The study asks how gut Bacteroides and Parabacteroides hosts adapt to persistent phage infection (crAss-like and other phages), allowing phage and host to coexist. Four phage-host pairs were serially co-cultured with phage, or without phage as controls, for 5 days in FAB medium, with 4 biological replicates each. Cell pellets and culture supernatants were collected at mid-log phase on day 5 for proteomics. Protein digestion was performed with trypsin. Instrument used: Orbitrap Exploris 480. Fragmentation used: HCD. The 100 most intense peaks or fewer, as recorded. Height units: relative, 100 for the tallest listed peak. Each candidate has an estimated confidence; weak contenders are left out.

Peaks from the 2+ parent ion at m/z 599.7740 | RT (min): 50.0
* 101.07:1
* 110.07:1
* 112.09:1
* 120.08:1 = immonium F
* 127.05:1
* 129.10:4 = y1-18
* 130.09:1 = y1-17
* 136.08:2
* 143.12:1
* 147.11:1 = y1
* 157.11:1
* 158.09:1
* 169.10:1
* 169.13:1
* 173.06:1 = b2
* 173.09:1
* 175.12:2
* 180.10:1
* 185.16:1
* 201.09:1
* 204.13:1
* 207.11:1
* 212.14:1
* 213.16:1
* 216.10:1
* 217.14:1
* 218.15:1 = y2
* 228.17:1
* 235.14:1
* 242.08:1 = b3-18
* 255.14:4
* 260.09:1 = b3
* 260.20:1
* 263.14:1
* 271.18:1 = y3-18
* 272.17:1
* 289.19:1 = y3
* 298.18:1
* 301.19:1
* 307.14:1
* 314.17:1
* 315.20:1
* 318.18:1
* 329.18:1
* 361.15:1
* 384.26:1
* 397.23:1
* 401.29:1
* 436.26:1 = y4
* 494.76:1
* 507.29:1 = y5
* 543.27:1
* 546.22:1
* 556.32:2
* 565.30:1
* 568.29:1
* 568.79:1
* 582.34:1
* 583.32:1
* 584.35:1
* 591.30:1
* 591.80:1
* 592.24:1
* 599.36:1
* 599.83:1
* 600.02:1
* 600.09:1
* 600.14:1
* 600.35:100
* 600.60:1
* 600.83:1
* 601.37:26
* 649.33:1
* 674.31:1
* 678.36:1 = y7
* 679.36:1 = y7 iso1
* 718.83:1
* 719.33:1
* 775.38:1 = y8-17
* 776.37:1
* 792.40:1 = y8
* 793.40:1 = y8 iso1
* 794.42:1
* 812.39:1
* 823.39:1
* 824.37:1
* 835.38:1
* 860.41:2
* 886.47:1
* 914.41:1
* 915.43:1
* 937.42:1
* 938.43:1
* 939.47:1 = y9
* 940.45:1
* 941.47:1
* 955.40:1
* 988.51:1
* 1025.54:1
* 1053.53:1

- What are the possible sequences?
  GDSFNGNAFAAK, strong, 90%
Apparently also in the isolation window: RDLYTYQLK, 2+, precursor 600.33. Ions: 260.20: y2 | 649.33: b5 | 812.39: b6 | 940.45: b7 | 1053.53: b8